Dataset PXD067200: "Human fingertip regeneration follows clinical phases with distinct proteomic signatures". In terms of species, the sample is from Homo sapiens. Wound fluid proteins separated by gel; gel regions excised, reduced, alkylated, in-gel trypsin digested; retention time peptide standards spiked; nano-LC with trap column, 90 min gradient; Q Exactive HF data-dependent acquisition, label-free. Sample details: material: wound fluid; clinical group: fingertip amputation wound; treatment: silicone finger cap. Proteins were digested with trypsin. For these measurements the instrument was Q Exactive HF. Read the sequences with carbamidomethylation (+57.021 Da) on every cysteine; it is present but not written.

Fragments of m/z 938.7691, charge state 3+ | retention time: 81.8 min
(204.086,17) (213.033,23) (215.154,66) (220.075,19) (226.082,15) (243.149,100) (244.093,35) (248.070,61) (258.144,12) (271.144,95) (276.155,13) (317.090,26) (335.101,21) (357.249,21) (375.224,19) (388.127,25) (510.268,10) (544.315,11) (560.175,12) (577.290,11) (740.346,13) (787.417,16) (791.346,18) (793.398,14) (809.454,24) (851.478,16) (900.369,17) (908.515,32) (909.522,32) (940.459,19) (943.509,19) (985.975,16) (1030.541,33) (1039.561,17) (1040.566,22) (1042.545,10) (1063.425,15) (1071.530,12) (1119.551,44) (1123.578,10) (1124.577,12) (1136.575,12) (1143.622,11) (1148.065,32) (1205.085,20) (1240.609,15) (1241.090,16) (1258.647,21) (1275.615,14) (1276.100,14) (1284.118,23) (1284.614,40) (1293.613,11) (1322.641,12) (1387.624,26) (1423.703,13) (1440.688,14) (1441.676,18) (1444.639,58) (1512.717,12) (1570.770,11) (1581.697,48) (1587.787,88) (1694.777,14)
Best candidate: SCSANGPGLYLIHGPNLYCYSDVEK
Estimated confidence: 0.99
Formula: C123H184N32O40S2
Error: +2.3 ppm
Source protein: Hemopexin (HPX, P02790)
Residues the ladder does not order: S1-C2, P7-L9, Y10-L11, P15-L17, S21-D22, E24-K25
Ions assigned:
248.070: b2+
1444.639: y12+
1581.697: y13+
1119.551: y19++
1284.614: y23++ isotope
1148.065: y20++
317.090: b3-H2O+
1387.624: y11+
388.127: b4-H2O+
1284.118: y23++
335.101: b3+
1205.085: y21++
375.224: y3+
220.075: a2+
791.346: y13++
900.369: y7+
985.975: y16++
1240.609: y22++
1063.425: y8+
1694.777: y14+
1275.615: y23-NH3++
276.155: y2+
740.346: y6+
258.144: y2-H2O+
560.175: b6-NH3+
544.315: internal PGLYL
577.290: y5+